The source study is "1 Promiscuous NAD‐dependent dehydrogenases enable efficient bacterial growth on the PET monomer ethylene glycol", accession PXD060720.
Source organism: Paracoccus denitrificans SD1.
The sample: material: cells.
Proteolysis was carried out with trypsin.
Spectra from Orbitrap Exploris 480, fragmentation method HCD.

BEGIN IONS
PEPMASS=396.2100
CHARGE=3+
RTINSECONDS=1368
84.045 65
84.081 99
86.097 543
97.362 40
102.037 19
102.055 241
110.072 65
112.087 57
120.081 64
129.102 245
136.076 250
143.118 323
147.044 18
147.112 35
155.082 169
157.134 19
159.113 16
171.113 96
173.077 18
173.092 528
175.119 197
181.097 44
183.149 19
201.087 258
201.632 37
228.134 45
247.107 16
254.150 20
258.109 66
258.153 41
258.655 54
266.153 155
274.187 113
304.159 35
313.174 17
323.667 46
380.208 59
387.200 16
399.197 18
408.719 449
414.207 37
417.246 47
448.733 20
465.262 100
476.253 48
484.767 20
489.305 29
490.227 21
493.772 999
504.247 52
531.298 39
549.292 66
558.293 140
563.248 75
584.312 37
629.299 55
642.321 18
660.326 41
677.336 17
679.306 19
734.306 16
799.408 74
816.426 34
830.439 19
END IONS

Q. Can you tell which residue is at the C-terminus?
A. Arginine (R)

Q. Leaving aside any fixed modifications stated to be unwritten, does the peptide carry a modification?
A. No reportable modification.

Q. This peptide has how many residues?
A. 11 residues long.

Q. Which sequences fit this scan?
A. {"AEGIGLDEARR": "99%"}

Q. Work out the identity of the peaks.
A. 84.045 immonium E-H2O, 86.097 immonium L/I, 102.055 immonium E, 112.087 immonium R-NH3, 143.118 internal-GI-CO, 171.113 internal-GI, 173.092 a(2), 175.119 y(1), 201.087 b(2), 201.632 y(3)^2+, 228.134 internal-GIG, 258.109 b(3), 266.153 y(4)^2+, 323.667 y(5)^2+, 380.208 y(6)^2+, 408.719 y(7)^2+, 465.262 y(8)^2+, 484.767 y(9)-H2O^2+, 493.772 y(9)^2+, 531.298 y(4), 549.292 y(10)-H2O^2+, 558.293 y(10)^2+, 629.299 y(5)-NH3, 799.408 y(7)-NH3, 816.426 y(7)